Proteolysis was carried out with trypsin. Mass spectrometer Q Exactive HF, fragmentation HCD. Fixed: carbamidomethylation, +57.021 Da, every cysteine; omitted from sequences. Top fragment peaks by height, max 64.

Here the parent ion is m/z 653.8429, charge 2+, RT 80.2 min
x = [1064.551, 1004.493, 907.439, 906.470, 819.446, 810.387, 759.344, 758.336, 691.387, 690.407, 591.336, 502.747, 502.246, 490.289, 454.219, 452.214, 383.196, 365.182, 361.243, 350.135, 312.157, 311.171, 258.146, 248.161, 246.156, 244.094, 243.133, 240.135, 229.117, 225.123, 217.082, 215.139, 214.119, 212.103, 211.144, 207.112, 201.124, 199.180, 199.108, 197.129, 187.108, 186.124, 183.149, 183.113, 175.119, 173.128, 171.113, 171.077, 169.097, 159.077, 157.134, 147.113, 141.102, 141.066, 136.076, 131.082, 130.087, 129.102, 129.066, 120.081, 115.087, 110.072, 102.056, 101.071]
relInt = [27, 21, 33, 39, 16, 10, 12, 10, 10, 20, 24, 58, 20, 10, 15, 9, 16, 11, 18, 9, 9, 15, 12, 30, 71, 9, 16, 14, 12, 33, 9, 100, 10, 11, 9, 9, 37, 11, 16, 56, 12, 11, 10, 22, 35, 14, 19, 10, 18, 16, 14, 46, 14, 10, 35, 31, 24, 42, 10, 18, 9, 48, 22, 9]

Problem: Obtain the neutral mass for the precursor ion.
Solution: Taking the proton mass 1.00728 off the m/z and then multiplying by 2 gives 1305.671 Da.

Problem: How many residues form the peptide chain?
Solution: Peptide length = 12 residues.

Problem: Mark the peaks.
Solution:
147.113,y1
248.161,y2
361.243,y3
490.289,y4
591.336,y5
690.407,y6
819.446,y7
906.470,y8
1064.551,y10
243.133,b2
129.102,y1-H2O
130.087,y1-NH3
225.123,b2-H2O
383.196,b4-H2O
102.056,a1
215.139,a2

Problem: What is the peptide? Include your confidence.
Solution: ELGTSEVTEITK
Estimated confidence: 0.99

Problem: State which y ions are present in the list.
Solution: y1, y2, y3, y4, y5, y6, y7, y8 and y10.

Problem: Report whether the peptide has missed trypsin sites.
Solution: Count: 0.

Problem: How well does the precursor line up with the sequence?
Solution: The calculated m/z equals 653.8405; accordingly, the error equals +3.7 ppm.